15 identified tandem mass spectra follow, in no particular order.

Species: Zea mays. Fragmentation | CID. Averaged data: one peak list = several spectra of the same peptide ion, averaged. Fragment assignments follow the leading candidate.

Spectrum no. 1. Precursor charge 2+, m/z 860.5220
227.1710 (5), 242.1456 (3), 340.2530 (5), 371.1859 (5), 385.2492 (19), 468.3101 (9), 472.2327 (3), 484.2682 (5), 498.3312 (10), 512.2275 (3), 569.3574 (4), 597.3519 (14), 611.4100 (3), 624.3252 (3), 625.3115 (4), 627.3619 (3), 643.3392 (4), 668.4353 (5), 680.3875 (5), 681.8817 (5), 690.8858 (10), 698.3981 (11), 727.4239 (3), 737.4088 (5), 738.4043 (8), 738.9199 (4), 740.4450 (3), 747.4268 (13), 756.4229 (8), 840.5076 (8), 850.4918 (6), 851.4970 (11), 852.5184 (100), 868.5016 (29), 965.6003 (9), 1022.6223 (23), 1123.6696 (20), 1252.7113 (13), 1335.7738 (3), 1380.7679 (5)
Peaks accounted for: 385.2492 [y3], 498.3312 [y4], 611.4100 [y5], 668.4353 [y6], 852.5184 [y8], 965.6003 [y9], 1022.6223 [y10], 1123.6696 [y11], 1252.7113 [y12], 1380.7679 [y13], 690.8858 [y13^2], 747.4268 [y14^2], 227.1710 [b2], 340.2530 [b3], 468.3101 [b4], 597.3519 [b5], 698.3981 [b6], 868.5016 [b8], 1335.7738 [b13], 681.8817 [y13-18^2], 738.9199 [y14-17^2], 680.3875 [b6-18], 737.4088 [b7-18], 738.4043 [b7-17], 850.4918 [b8-18], 569.3574 [a5], 840.5076 [a8], 851.4970 [precursor-18^2], 242.1456 [int LQ], 371.1859 [int LQE], 472.2327 [int LQET], 484.2682 [int LLQE]
Possible identities:
- LLLQETGLPSGLLPLR	high, 99%

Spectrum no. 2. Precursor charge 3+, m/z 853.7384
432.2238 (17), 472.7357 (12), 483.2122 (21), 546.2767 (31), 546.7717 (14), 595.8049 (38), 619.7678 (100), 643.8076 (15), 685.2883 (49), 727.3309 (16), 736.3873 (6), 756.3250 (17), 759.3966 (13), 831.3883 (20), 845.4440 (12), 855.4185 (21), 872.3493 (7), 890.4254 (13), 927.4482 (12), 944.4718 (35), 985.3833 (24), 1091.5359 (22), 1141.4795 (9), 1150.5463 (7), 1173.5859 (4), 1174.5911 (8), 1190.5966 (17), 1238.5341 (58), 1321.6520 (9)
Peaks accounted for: 685.2883 [y5], 756.3250 [y6], 985.3833 [y8], 1141.4795 [y10], 1238.5341 [y11], 619.7678 [y11^2], 432.2238 [b4], 831.3883 [b9], 944.4718 [b10], 1091.5359 [b11], 1190.5966 [b12], 1321.6520 [b13], 927.4482 [b10-17], 1173.5859 [b12-17], 483.2122 [int PGVND]
Possible identities:
- NFGIGADGVIFVMPGVNDADYTMR	fairly high, 90%

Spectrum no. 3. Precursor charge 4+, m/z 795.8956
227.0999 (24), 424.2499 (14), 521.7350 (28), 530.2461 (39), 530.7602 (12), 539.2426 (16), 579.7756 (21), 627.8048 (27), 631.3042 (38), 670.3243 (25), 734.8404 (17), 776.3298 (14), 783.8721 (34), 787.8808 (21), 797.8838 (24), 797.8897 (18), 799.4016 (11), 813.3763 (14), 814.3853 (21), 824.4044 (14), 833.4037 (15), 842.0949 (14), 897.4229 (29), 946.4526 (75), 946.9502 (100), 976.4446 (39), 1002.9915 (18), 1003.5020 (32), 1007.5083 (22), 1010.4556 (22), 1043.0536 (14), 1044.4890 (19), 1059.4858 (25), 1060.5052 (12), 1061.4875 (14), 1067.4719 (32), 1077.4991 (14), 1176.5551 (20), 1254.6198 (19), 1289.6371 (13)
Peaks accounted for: 1010.4556 [y8], 1067.4719 [y9], 783.8721 [y14^2], 833.4037 [y15^2], 946.4526 [y17^2], 631.3042 [y17^3], 1002.9915 [y18^2], 813.3763 [b7], 976.4446 [b8], 1077.4991 [b9], 539.2426 [b9^2], 1176.5551 [b10], 1289.6371 [b11], 824.4044 [y15-18^2], 1059.4858 [b9-18], 530.2461 [b9-18^2], 579.7756 [b10-18^2], 799.4016 [b14-17^2], 227.0999 [int PE], 946.9502 [y17^2 M+1], 1003.5020 [y18^2 M+1], 1060.5052 [b9-18 M+1]
Possible identities:
- LHYIDGNYTVLPEVVEASLGPHMQNMPR	fairly high, 90%

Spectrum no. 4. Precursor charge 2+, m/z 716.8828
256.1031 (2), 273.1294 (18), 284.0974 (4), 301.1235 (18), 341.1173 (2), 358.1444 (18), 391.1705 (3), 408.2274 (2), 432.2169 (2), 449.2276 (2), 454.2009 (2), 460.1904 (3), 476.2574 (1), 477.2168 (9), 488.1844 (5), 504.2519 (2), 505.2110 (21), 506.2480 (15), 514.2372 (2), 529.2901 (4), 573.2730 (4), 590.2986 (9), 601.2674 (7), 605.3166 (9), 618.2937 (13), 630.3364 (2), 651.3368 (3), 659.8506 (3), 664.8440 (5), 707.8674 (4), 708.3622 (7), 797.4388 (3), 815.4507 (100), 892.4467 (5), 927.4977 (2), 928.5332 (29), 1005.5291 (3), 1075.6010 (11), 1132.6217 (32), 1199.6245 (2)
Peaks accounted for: 449.2276 [y5], 506.2480 [y6], 605.3166 [y7], 815.4507 [y9], 408.2274 [y9^2], 928.5332 [y10], 1075.6010 [y11], 1132.6217 [y12], 659.8506 [y13^2], 301.1235 [b2], 358.1444 [b3], 505.2110 [b4], 618.2937 [b5], 927.4977 [b8], 797.4388 [y9-18], 529.2901 [y11-18^2], 651.3368 [y13-17^2], 284.0974 [b2-17], 341.1173 [b3-17], 488.1844 [b4-17], 601.2674 [b5-17], 273.1294 [a2], 477.2168 [a4], 590.2986 [a5], 707.8674 [precursor-18^2], 708.3622 [precursor-17^2], 391.1705 [int WGF], 504.2519 [int WGFL]
Possible identities:
- NWGFLPLVGGGSTK	high, 99%

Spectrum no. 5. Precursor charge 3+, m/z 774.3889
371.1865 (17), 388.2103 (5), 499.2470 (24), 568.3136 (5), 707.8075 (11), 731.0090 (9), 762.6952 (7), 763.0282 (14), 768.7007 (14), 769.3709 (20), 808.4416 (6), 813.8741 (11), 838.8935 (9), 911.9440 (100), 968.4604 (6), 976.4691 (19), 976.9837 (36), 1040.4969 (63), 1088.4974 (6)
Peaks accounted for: 707.8075 [y13^2], 813.8741 [y15^2], 911.9440 [y17^2], 1040.4969 [y19^2], 371.1865 [b3], 499.2470 [b4], 808.4416 [b7], 768.7007 [precursor-17^3]
Possible identities:
- LQEQPVIVAHTENHYDGSGVK	fairly high, 90%

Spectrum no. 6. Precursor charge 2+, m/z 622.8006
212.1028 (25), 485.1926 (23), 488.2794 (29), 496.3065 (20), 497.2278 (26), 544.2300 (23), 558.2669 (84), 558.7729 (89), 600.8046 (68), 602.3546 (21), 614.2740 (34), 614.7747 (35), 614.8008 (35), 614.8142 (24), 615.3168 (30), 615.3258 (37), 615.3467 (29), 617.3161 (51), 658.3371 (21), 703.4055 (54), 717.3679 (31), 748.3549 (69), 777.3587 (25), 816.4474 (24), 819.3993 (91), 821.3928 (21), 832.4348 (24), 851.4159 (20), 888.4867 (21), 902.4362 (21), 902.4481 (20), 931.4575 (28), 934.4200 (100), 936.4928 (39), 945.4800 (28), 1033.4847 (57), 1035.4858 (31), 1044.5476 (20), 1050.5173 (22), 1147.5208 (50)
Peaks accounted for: 488.2794 [y4], 617.3161 [y5], 748.3549 [y6], 819.3993 [y7], 934.4200 [y8], 1033.4847 [y9], 1147.5208 [y10], 212.1028 [b2], 497.2278 [b5], 614.2740 [precursor-17^2], 614.7747 [precursor-17^2 M+1]
Possible identities:
- PNVDAMEEALR	high, 99%

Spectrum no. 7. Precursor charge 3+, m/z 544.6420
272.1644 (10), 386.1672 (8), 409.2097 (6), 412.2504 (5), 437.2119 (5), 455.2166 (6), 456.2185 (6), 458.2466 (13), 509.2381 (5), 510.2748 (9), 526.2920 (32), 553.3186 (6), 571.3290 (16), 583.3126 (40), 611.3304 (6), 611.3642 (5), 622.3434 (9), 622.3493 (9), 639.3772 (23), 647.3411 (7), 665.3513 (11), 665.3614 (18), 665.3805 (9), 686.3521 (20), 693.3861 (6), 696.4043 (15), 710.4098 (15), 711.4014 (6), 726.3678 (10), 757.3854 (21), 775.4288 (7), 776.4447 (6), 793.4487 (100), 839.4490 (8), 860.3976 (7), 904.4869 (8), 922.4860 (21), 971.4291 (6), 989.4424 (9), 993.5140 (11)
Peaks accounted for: 583.3126 [y5], 696.4043 [y6], 793.4487 [y7], 922.4860 [y8], 993.5140 [y9], 412.2504 [b4], 526.2920 [b5], 639.3772 [b6], 710.4098 [b7], 839.4490 [b8], 775.4288 [y7-18], 904.4869 [y8-18], 622.3493 [b6-17], 693.3861 [b7-17], 437.2119 [int GELH], 647.3411 [int PIGELH], 711.4014 [b7 M+1], 776.4447 [y7-18 M+1]
Possible identities:
- LGIQNLAEPIGELHK	high, 99%

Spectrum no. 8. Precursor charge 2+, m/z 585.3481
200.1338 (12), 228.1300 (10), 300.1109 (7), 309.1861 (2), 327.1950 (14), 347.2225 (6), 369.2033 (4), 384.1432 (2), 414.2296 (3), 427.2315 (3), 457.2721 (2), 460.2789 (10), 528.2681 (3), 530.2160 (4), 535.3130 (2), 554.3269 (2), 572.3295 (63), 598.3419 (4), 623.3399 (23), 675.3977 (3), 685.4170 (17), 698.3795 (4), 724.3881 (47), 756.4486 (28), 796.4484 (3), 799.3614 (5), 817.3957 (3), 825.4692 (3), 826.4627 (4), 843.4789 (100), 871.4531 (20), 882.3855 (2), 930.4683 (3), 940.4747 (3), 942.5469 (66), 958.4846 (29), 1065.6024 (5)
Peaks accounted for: 347.2225 [y3], 572.3295 [y5], 685.4170 [y6], 756.4486 [y7], 843.4789 [y8], 942.5469 [y9], 228.1300 [b2], 327.1950 [b3], 414.2296 [b4], 598.3419 [b6], 457.2721 [y4-18], 825.4692 [y8-18], 309.1861 [b3-18], 200.1338 [a2], 369.2033 [int SALP]
Possible identities:
- NLVSALPQTVK	high, 99%

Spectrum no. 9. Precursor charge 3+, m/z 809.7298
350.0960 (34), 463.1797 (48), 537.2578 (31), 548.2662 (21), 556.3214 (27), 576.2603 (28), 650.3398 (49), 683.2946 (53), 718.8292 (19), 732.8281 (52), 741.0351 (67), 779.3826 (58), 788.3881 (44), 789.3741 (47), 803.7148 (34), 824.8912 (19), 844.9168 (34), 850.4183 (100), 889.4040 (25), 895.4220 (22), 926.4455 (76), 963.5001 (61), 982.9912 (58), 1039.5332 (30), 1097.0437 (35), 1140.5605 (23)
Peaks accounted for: 537.2578 [y4], 650.3398 [y5], 779.3826 [y6], 850.4183 [y7], 963.5001 [y8], 844.9168 [y14^2], 926.4455 [y15^2], 982.9912 [y16^2], 1039.5332 [y17^2], 1097.0437 [y18^2], 1140.5605 [y19^2], 350.0960 [b3], 463.1797 [b4], 576.2603 [b5], 895.4220 [b7], 683.2946 [b11^2], 732.8281 [b12^2], 789.3741 [b13^2], 824.8912 [b14^2], 889.4040 [b15^2], 548.2662 [a5], 788.3881 [precursor-64^3], 803.7148 [precursor-18^3]
Possible identities:
- M[Oxidation]SDLIYRPEDEVLAELENFK	high, 99%

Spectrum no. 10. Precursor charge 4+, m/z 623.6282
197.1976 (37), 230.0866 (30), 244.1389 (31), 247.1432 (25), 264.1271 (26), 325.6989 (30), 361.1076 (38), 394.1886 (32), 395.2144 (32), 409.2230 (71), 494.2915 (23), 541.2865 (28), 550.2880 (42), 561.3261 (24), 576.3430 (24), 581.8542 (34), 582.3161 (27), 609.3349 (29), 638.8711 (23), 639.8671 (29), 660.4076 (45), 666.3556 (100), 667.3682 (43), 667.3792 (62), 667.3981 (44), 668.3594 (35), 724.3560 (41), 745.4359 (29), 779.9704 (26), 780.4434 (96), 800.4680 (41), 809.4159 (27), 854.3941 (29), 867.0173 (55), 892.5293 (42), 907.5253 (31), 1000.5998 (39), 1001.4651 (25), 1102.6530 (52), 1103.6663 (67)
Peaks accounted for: 409.2230 [y3], 609.3349 [y5], 666.3556 [y6], 1102.6530 [y10], 867.0173 [y16^2], 1000.5998 [y19^2], 667.3981 [y19^3], 800.4680 [b16^2], 667.3682 [y6 M+1], 1103.6663 [y10 M+1]
Possible identities:
- LPPSPPGLPLLGHLPLLLGSLPHR	fairly high, 90%

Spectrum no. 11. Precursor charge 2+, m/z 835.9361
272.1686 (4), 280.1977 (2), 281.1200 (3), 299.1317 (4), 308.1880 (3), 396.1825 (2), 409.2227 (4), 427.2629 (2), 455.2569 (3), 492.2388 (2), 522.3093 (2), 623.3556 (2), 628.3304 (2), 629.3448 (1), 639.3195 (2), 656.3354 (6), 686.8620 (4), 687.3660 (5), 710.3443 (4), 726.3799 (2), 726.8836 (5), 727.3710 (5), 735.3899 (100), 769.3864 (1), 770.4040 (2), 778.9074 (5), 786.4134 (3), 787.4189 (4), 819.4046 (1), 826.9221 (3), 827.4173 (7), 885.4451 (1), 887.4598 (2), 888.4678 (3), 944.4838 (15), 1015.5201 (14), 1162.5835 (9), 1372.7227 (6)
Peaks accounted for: 272.1686 [y2], 409.2227 [y3], 522.3093 [y4], 623.3556 [y5], 786.4134 [y6], 887.4598 [y7], 944.4838 [y8], 1015.5201 [y9], 1162.5835 [y10], 1372.7227 [y12], 686.8620 [y12^2], 735.3899 [y13^2], 778.9074 [y14^2], 299.1317 [b3], 396.1825 [b4], 656.3354 [b6], 727.3710 [b7], 885.4451 [b9], 769.3864 [y6-17], 726.3799 [y13-18^2], 726.8836 [y13-17^2], 281.1200 [b3-18], 492.2388 [b5-17], 710.3443 [b7-17], 628.3304 [a6], 826.9221 [precursor-18^2], 827.4173 [precursor-17^2], 308.1880 [int PPL], 455.2569 [int PPLF], 629.3448 [a6 M+1], 687.3660 [y12^2 M+1]
Possible identities:
- NSPPLFAGTYTLHPR	high, 99%

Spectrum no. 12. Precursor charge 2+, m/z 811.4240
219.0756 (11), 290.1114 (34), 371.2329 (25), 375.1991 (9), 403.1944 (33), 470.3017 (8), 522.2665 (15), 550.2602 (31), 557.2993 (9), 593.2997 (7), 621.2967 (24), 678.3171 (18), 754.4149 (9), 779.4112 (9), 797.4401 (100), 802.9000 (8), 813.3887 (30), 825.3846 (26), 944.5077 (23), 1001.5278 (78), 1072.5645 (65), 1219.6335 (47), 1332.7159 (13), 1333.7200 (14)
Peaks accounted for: 371.2329 [y3], 470.3017 [y4], 797.4401 [y7], 944.5077 [y8], 1001.5278 [y9], 1072.5645 [y10], 1219.6335 [y11], 1332.7159 [y12], 219.0756 [b2], 290.1114 [b3], 403.1944 [b4], 550.2602 [b5], 621.2967 [b6], 678.3171 [b7], 825.3846 [b8], 557.2993 [b6-64], 375.1991 [a4], 522.2665 [a5], 593.2997 [a6], 779.4112 [precursor-64^2], 802.9000 [precursor-17^2], 1333.7200 [y12 M+1]
Possible identities:
- M[Oxidation]AALFAGFPETVPVR	high, 99%

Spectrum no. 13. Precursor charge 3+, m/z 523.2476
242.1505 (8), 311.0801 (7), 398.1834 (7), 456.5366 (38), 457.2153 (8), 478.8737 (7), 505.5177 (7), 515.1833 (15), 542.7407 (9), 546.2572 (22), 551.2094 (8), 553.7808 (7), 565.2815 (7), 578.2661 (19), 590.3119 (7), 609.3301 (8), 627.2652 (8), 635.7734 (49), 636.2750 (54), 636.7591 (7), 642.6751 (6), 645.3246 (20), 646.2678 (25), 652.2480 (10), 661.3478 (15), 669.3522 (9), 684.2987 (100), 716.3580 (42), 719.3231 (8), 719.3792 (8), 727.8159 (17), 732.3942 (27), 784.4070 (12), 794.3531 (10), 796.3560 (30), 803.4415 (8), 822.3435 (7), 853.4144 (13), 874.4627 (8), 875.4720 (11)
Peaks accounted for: 546.2572 [y4], 645.3246 [y5], 716.3580 [y6], 853.4144 [y7], 542.7407 [y9^2], 578.2661 [y10^2], 635.7734 [y11^2], 684.2987 [y12^2], 456.5366 [y12^3], 727.8159 [y13^2], 627.2652 [y11-17^2], 515.1833 [int PDAC[Carbamidomethyl]A], 652.2480 [int PDAC[Carbamidomethyl]AH], 636.2750 [y11^2 M+1]
Possible identities:
- LSPDAC[Carbamidomethyl]AHAVQNER	high, 99%

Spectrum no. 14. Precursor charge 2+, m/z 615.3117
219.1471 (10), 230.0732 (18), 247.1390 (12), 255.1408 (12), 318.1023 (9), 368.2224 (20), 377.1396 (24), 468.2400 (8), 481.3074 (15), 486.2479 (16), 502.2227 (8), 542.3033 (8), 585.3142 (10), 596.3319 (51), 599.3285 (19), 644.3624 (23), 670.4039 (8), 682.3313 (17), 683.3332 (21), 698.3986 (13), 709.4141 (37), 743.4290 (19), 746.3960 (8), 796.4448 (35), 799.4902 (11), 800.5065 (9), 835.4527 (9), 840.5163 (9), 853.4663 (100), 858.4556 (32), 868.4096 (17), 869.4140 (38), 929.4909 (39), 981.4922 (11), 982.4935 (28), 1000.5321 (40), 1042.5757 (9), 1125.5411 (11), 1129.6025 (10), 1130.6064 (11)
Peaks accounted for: 255.1408 [y2], 368.2224 [y3], 481.3074 [y4], 596.3319 [y5], 709.4141 [y6], 796.4448 [y7], 853.4663 [y8], 1000.5321 [y9], 230.0732 [b2], 377.1396 [b3], 835.4527 [y8-18]
Possible identities:
- NDFGSIDILVH	high, 99%

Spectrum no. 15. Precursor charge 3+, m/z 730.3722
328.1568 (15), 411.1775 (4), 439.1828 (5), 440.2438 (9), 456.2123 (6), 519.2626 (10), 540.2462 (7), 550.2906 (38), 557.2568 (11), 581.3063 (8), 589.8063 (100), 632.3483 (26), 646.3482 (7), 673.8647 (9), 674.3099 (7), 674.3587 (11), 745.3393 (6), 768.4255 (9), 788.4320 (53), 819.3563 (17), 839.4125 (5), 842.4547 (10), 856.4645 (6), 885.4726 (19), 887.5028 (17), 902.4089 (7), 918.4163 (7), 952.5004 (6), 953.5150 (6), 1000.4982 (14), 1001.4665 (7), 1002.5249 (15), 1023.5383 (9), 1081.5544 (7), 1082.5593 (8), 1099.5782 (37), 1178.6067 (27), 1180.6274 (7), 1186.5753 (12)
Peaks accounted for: 519.2626 [y4], 632.3483 [y5], 788.4320 [y7], 887.5028 [y8], 1002.5249 [y9], 1099.5782 [y10], 550.2906 [y10^2], 328.1568 [b3], 456.2123 [b4], 557.2568 [b5], 819.3563 [b7], 918.4163 [b8], 1081.5544 [y10-18], 1082.5593 [y10-17], 439.1828 [b4-17]
Possible identities:
- NNVQTFDVTAPDVGVINMVR	high, 99%